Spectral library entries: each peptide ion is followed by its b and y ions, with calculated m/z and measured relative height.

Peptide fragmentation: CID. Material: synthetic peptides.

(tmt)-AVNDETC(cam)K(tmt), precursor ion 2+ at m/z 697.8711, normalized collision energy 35
301.207	390	b1
376.276	160	y1
400.276	210	b2
441.215	20	y5++
514.319	150	b3
536.306	120	y2
547.771	30	y7++
629.346	999	b4
637.354	300	y3
758.388	240	b5
766.397	749	y4
859.436	20	b6
881.424	170	y5
995.467	440	y6
1019.467	110	b7
1094.535	260	y7

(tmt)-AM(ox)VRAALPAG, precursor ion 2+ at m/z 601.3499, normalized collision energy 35
244.129	333	y3
479.789	666	b7++
528.315	333	b8++
563.834	999	b9++
958.571	666	b7

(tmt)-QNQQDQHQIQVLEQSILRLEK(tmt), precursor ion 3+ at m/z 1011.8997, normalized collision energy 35
358.229	91	b1
376.276	666	y1
444.297	61	y5++
472.272	121	b2
500.839	30	y6++
505.318	212	y2
544.355	121	y7++
554.770	61	b7++
600.330	182	b3
608.385	242	y8++
618.402	303	y3
672.906	91	y9++
675.342	182	b9++
728.389	182	b4
729.448	151	y10++
739.371	242	b10++
774.503	151	y4
778.982	91	y11++
788.905	242	b11++
843.012	151	y12++
843.416	999	b5
845.447	272	b12++
899.554	242	y13++
909.968	182	b13++
963.583	303	y14++
971.474	666	b6
973.998	333	b14++
1000.672	272	y6
1017.514	61	b15++
1032.112	212	y15++
1074.056	91	b16++
1087.704	787	y7
1096.142	939	y16++
1108.533	182	b7
1130.598	61	b17++
1153.655	242	y17++
1208.648	303	b18++
1215.762	182	y8
1217.684	91	y18++
1236.592	242	b8
1265.190	212	b19++
1281.714	182	y19++
1329.712	666	b20++
1338.735	454	y20++
1344.805	151	y9
1349.676	121	b9
1457.889	182	y10
1477.734	91	b10
1556.957	61	y11
1576.803	30	b11
1685.016	61	y12
1798.100	30	y13
1818.930	30	b13

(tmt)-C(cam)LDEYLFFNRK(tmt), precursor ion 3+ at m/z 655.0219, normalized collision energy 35
266.692	20	y2++
323.714	20	y3++
376.276	180	y1
390.201	90	b1
397.248	20	y4++
470.782	60	y5++
503.285	60	b2
527.324	60	y6++
532.377	20	y2
608.856	390	y7++
618.312	679	b3
646.420	180	y3
673.377	999	y8++
730.890	60	y9++
747.354	340	b4
787.432	270	y10++
793.488	50	y4
794.395	70	b10++
910.418	260	b5
940.557	40	y5
1023.502	190	b6
1053.641	20	y6
1170.570	80	b7
1216.704	10	y7
1317.639	10	b8

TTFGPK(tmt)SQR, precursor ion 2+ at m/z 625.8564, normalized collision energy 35
175.119	20	y1
203.103	40	b2
303.178	60	y2
350.171	10	b3
374.237	30	y4++
390.210	90	y3
407.193	20	b4
422.764	270	y5++
431.255	20	b6++
451.274	509	y6++
474.771	70	b7++
504.245	40	b5
524.809	999	y7++
538.801	70	b8++
575.333	330	y8++
747.467	20	y4
844.520	150	y5
861.503	120	b6
901.542	240	y6
948.535	90	b7
1048.610	180	y7
1076.594	330	b8

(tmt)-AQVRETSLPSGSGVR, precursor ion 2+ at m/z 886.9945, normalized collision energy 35
274.187	11	y2
301.207	253	b1
330.177	23	y7++
331.209	57	y3
386.719	57	y8++
418.241	57	y4
429.266	379	b2
430.235	138	y9++
475.262	115	y5
480.759	23	y10++
501.283	57	b7++
528.334	264	b3
545.280	80	y11++
557.825	92	b8++
562.294	23	y6
606.351	115	b9++
623.331	80	y12++
649.867	92	b10++
659.347	792	y7
672.865	138	y13++
678.378	69	b11++
684.435	356	b4
721.894	218	b12++
736.894	230	y14++
750.404	758	b13++
772.431	597	y8
799.939	999	b14++
813.478	482	b5
859.463	471	y9
914.526	138	b6
960.511	838	y10
1001.558	390	b7
1089.553	574	y11
1114.642	700	b8
1211.695	69	b9
1245.655	46	y12
1298.727	138	b10
1344.723	149	y13
1355.748	115	b11
1442.780	92	b12
1472.782	11	y14
1499.802	138	b13
1598.870	907	b14

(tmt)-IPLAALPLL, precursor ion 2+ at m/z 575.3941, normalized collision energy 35
245.186	32	y2
342.239	669	y3
343.254	223	b1
440.307	372	b2
455.323	149	y4
526.360	21	y5
553.391	128	b3
624.428	21	b4
695.465	159	b5
807.534	64	y8
808.549	999	b6
905.602	53	b7

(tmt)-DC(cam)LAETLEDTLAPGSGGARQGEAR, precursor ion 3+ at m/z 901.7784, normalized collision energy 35
345.197	80	b1
432.220	20	y4
451.234	50	y9++
505.228	70	b2
560.279	30	y5
571.787	120	y12++
607.305	40	y13++
618.312	90	b3
663.847	40	y14++
689.349	180	b4
714.371	999	y15++
716.380	20	y6
771.885	210	y16++
787.417	10	y7
818.392	220	b5
836.406	30	y17++
844.438	20	y8
919.439	110	b6
943.472	150	y19++
988.492	20	y10
1007.993	30	y20++
1032.523	100	b7
1043.512	130	y21++
1045.513	10	y11
1072.528	50	b19++
1100.054	80	y22++
1136.557	20	b20++
1142.566	80	y12
1161.566	110	b8
1165.068	20	b21++
1180.069	110	y23++
1213.603	20	y13
1229.589	480	b22++
1265.108	100	b23++
1276.593	380	b9
1377.641	30	b10
1427.735	30	y15
1490.725	30	b11
1561.762	70	b12

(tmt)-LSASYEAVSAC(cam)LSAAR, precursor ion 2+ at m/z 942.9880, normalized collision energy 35
317.193	25	y3
343.254	287	b1
404.225	62	y4
430.286	350	b2
501.323	337	b3
503.261	37	y10++
517.309	75	y5
588.355	400	b4
677.340	137	y6
692.830	12	y13++
728.348	50	y14++
748.377	187	y7
751.419	337	b5
771.865	37	y15++
835.409	861	y8
880.461	999	b6
951.498	562	b7
1005.515	874	y10
1050.567	762	b8
1134.557	549	y11
1137.599	237	b9
1208.636	75	b10
1297.620	412	y12
1368.667	87	b11
1384.653	612	y13
1455.690	312	y14
1481.751	62	b12
1542.722	787	y15
1568.783	62	b13
1639.820	25	b14
1710.857	112	b15